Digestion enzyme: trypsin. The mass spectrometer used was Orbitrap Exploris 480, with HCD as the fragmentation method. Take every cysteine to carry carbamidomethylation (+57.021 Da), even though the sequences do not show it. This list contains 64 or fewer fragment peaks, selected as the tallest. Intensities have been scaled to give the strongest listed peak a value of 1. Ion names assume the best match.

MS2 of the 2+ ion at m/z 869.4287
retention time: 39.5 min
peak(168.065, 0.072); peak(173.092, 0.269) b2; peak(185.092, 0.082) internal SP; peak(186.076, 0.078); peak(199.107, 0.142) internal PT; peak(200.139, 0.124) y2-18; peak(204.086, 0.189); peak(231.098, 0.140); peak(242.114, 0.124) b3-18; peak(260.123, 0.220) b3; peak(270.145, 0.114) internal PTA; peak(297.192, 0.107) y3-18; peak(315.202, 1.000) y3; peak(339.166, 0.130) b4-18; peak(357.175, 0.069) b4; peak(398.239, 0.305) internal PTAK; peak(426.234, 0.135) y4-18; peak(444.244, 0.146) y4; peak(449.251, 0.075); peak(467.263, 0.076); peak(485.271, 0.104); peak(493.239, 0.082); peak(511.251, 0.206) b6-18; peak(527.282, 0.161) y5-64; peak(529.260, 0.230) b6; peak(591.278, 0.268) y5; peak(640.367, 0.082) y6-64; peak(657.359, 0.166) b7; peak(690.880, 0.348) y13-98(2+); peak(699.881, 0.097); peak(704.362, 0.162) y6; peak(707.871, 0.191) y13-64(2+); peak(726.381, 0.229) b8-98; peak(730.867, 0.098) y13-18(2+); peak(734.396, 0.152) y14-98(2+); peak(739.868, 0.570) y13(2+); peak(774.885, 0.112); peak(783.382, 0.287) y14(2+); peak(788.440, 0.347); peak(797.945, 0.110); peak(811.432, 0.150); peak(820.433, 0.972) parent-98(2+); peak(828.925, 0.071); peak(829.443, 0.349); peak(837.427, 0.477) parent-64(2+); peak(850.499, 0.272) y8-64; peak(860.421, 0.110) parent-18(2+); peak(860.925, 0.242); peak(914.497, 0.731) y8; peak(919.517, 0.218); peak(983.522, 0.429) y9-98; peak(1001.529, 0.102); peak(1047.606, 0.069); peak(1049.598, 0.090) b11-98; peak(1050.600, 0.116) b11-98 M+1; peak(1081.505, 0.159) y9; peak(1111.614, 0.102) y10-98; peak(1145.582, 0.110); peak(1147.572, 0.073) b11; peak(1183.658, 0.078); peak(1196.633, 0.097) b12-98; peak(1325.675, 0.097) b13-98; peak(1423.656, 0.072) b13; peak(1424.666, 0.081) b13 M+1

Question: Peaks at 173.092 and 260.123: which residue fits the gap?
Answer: The residue matching the gap of 87.031 is serine (S), residue mass 87.032.

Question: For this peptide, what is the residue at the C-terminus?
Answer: K = lysine.

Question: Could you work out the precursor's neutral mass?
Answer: By the relation M = (m/z − 1.00728) × 2, M is 1736.843 Da.

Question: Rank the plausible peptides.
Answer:
#1 TASPTAKS(+79.97)PIIM(+15.99)EPAK, 0.99